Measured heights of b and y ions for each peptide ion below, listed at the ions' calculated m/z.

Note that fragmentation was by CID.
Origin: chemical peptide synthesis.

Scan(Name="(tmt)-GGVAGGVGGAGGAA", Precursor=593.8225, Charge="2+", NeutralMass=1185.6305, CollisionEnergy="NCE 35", mz=np.array([275.135,346.172,403.194,443.282,460.215,514.319,559.283,571.340,616.305,628.362,673.326,727.430,784.451,841.473,843.432,912.510,969.531,1026.553]), intensity=np.array([9,3,9,6,31,100,69,26,6,6,17,43,14,9,3,23,11,11]), ion=["y4","y5","y6","b3","y7","b4","y8","b5","y9","b6","y10","b7","b8","b9","y12","b10","b11","b12"])

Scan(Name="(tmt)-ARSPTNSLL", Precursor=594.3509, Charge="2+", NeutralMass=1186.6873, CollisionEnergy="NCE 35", mz=np.array([245.186,301.207,371.724,428.746,446.261,457.308,472.262,528.804,544.340,644.361,731.393,856.484,887.495,943.516,1056.600]), intensity=np.array([1,1,2,9,2,9,45,100,3,8,2,5,2,13,4]), ion=["y2","b1","b5²⁺","b6²⁺","y4","b2","b7²⁺","b8²⁺","b3","y6","y7","b6","y8","b7","b8"])

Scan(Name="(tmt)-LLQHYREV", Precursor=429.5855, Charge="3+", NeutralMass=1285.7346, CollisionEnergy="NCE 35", mz=np.array([343.254,352.180,361.232,403.230,416.209,442.763,456.338,472.751,520.814,566.293,584.397,585.335,703.352,721.456,831.411]), intensity=np.array([18,58,39,19,4,5,39,2,5,100,85,34,42,3,2]), ion=["b1","y5²⁺","b4²⁺","y3","y6²⁺","b5²⁺","b2","y7²⁺","b6²⁺","y4","b3","b7²⁺","y5","b4","y6"])

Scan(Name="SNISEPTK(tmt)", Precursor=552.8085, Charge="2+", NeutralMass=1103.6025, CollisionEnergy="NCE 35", mz=np.array([202.082,315.166,376.276,402.198,452.271,477.323,509.293,531.241,574.376,703.419,729.341,790.451,903.535]), intensity=np.array([5,7,3,4,4,2,1,34,100,8,1,17,1]), ion=["b2","b3","y1","b4","y6²⁺","y2","y7²⁺","b5","y3","y4","b7","y5","y6"])

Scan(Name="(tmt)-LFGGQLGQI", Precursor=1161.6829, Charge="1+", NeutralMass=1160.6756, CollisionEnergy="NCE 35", mz=np.array([343.254,430.266,490.323,547.344,604.366,672.367,732.424,819.436,845.508,902.530,1030.588]), intensity=np.array([13,4,38,17,32,4,100,11,62,49,62]), ion=["b1","y4","b2","b3","b4","y7","b5","y8","b6","b7","b8"])

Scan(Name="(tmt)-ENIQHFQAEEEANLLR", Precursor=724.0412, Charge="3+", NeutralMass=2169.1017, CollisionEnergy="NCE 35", mz=np.array([288.203,293.687,359.213,401.287,422.730,426.232,473.256,499.766,515.330,522.770,563.796,586.340,599.314,660.333,663.836,714.398,715.410,728.357,792.892,828.397,844.452,849.434,851.457,885.418,906.455,941.960,973.495,998.526,1044.532,1126.584,1172.591,1319.659,1326.664,1456.718]), intensity=np.array([2,2,5,2,1,66,13,41,9,1,100,37,44,6,28,80,51,5,24,11,31,4,35,27,4,16,37,15,66,2,29,20,2,3]), ion=["y2","y5²⁺","b1","y3","y7²⁺","b5²⁺","b2","b6²⁺","y4","y9²⁺","b7²⁺","b3","b8²⁺","y11²⁺","b9²⁺","b4","y6","b10²⁺","y13²⁺","b12²⁺","y7","y14²⁺","b5","b13²⁺","y15²⁺","b14²⁺","y8","b6","y9","b7","y10","y11","b9","y12"])

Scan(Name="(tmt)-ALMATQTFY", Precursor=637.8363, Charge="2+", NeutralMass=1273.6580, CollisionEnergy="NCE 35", mz=np.array([329.150,414.291,430.197,545.332,558.256,616.369,659.304,717.417,845.475,946.523,1093.591]), intensity=np.array([50,25,25,25,25,75,25,25,50,100,25]), ion=["y2","b2","y3","b3","y4","b4","y5","b5","b6","b7","b8"])

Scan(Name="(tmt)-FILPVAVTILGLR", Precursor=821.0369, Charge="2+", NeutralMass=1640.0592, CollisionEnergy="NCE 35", mz=np.array([336.724,377.239,421.777,458.309,490.323,571.393,576.379,603.407,672.440,700.460,771.509,799.528,842.546,870.565,941.614,969.633,1038.667,1070.681,1151.751,1183.765,1264.835,1296.849,1353.871,1466.955]), intensity=np.array([1,33,3,1,46,2,1,48,3,2,4,16,4,5,3,4,100,3,33,2,19,2,1,1]), ion=["y6²⁺","b1","y8²⁺","y4","b2","y5","y11²⁺","b3","y6","b4","y7","b5","y8","b6","y9","b7","y10","b8","y11","b9","y12","b10","b11","b12"])

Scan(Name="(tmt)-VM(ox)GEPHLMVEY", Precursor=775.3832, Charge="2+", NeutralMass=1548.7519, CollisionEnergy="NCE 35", mz=np.array([410.192,448.729,505.271,541.233,570.791,611.268,620.325,654.317,662.338,684.846,759.391,888.428,896.450,1009.534,1140.574]), intensity=np.array([1,17,31,1,64,2,63,2,18,100,2,10,5,6,3]), ion=["y3","b6²⁺","b7²⁺","y4","b8²⁺","y10²⁺","b9²⁺","y5","b4","b10²⁺","b5","y7","b6","b7","b8"])